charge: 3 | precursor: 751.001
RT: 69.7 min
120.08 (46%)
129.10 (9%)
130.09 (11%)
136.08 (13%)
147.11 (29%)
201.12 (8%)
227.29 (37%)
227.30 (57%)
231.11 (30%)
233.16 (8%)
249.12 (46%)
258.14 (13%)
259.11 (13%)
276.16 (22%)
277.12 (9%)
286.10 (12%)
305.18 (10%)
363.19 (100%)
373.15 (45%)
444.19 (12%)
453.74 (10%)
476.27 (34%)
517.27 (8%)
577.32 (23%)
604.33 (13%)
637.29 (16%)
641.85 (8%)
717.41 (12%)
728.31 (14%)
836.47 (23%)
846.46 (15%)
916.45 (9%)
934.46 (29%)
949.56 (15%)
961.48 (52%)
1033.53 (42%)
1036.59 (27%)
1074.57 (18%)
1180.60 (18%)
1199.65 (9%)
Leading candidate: EFNAETFTFHADIC(triox)TLSEK
How sure: 0.40
Observed mass: 2249.981 Da
Marked peaks:
| m/z | ion |
|---|---|
| 120.08 | imm. F |
| 129.10 | y1-H2O+ |
| 130.09 | y1-NH3+ |
| 147.11 | y1+ |
| 201.12 | internal LS |
| 249.12 | a2+ |
| 258.14 | y2-H2O+ |
| 259.11 | b2-H2O+ |
| 276.16 | y2+ |
| 277.12 | b2+ |
| 363.19 | y3+ |
| 373.15 | b3-H2O+ |
| 444.19 | b4-H2O+ |
| 476.27 | y4+ |
| 577.32 | y5+ |
| 728.31 | y6+ |

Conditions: The sample under study is from Homo sapiens. Digestion enzyme: trypsin. Acquired on Orbitrap Exploris 480 with HCD.